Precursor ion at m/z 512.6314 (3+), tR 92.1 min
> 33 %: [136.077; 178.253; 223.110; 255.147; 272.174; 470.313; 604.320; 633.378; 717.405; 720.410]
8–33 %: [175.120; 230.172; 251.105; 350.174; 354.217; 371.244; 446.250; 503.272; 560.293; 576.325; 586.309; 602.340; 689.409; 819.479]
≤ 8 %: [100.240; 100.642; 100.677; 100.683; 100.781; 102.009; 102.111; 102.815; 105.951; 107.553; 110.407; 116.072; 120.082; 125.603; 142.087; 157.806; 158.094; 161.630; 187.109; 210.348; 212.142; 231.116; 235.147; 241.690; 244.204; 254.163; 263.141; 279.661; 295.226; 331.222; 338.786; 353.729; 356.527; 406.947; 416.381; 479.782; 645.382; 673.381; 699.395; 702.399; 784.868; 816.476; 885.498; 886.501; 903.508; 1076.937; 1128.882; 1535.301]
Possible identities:
1. [TMT6plex]-TDGTLVSYVVPR (confidence 99%)
PTMs: a TMT 6/10/11-plex tag on the N-terminus
Chemical formula: C66[13C]4H115N16[15N]O21
Calculated mass: 1534.8558 Da
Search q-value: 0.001
Taxon: Desulfitobacterium hafniense
Neutral mass: 1534.872 Da
Order not shown by the fragments: none
Fragment assignments: Imm-Y (136.077); y1-NH3 (158.094); y1 (175.120); int. VS (187.109); int. SY-CO (223.110); whole tag (230.172); int. YV-CO (235.147); int. SY (251.105); y2-H2O (254.163); y2-NH3 (255.147); int. YV (263.141); y2 (272.174); b1 (331.222); int. VSY (350.174); y3-NH3 (354.217); y3 (371.244); b2 (446.250); y4 (470.313); b3 (503.272); a4 (576.325); b4-H2O (586.309); b4 (604.320); y5 (633.378); a5 (689.409); b5-H2O (699.395); y6-H2O (702.399); b5 (717.405); y6 (720.410); b6 (816.476); y7 (819.479); b7-H2O (885.498); b7 (903.508)

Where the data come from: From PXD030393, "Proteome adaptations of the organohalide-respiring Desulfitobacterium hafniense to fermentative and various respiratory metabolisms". Material from Desulfitobacterium hafniense DCB-2 was analysed. The sample: strain: DCB-2; material: cells; extract: OFF-Gel peptide fraction; fraction: 08. Digestion of the proteins employed trypsin. Precursors were fragmented using HCD; instrument: Orbitrap Fusion Lumos.